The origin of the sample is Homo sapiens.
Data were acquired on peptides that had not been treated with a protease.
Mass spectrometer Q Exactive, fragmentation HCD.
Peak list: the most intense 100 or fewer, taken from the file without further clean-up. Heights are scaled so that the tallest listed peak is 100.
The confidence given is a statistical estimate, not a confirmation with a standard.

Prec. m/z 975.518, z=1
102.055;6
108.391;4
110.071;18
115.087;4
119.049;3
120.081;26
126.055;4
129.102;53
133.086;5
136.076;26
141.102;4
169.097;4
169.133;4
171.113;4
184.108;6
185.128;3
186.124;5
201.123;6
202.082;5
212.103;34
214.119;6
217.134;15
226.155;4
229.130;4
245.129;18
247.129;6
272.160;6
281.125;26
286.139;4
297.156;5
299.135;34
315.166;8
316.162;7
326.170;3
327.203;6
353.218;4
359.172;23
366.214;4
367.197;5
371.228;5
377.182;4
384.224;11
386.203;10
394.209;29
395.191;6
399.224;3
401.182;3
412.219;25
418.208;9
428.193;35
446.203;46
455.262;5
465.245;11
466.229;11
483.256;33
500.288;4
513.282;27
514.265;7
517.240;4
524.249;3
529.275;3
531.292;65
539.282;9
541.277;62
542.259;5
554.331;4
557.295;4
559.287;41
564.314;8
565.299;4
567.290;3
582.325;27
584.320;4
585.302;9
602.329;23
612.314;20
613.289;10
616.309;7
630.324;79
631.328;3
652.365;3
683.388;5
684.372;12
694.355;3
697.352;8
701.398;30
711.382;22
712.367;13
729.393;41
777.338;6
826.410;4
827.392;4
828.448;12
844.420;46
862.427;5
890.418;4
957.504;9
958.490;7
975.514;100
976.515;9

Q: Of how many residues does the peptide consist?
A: Residue count: 9.

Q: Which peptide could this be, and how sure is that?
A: FPNSIAVDL
Conf.: near certain, 99%

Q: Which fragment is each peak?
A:
y2: 247.129
y8: 828.448
b2: 245.129
b3: 359.172
b4: 446.203
b5: 559.287
b6: 630.324
b7: 729.393
b8: 844.420
y4-H2O: 399.224
b4-H2O: 428.193
b5-H2O: 541.277
b5-NH3: 542.259
b6-H2O: 612.314
b7-H2O: 711.382
b7-NH3: 712.367
b8-H2O: 826.410
b8-NH3: 827.392
a2: 217.134
a4: 418.208
a5: 531.292
a6: 602.329
a7: 701.398
parent-H2O: 957.504
parent-NH3: 958.490
parent: 975.514
int(AV): 171.113
int(PN-CO): 184.108
int(IA): 185.128
int(SI): 201.123
int(NS): 202.082
int(PN): 212.103
int(SIA): 272.160
int(PNS-H2O): 281.125
int(AVD): 286.139
int(NSI-H2O): 297.156
int(PNS): 299.135
int(NSI): 315.166
int(SIAV): 371.228
int(NSIA): 386.203
int(PNSI): 412.219
int(PNSIA): 483.256
int(PNSIAV): 582.325
immonium F: 120.081
b6+i: 631.328
parent+i: 976.515

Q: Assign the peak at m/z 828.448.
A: The ion observed at m/z 828.448 is y8. It represents the last 8 residues (PNSIAVDL), charge 1+.